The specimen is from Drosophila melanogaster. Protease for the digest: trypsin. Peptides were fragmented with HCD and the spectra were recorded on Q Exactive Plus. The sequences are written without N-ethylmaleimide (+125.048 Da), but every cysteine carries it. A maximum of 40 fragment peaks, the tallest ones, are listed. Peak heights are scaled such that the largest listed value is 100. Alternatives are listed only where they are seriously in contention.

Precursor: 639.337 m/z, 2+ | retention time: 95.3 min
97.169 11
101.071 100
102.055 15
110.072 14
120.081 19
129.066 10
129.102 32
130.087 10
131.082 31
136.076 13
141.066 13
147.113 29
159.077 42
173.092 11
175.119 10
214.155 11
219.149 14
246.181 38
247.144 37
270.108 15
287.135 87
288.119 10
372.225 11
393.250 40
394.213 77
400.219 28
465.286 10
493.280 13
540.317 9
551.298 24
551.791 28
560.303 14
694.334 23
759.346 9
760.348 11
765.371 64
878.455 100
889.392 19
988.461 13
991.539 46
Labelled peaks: 147.11 y1; 694.33 y4; 765.37 y5; 878.46 y6; 991.54 y7; 560.30 y8 2+; 159.08 b2; 287.14 b3; 400.22 b4; 129.10 y1-H2O; 130.09 y1-NH3; 551.79 y8-NH3 2+; 141.07 b2-H2O; 270.11 b3-NH3; 131.08 a2; 372.23 a4; 101.07 imm. Q; 136.08 imm. Y
Peptide: SAQILACYRK [very high]
Formula: C56H92N16O16S
Share of listed intensity explained: 62%
Cleavages seen: 6 of 9
Species: Drosophila melanogaster
Stretches of unproven order: S1-A2, C7-R9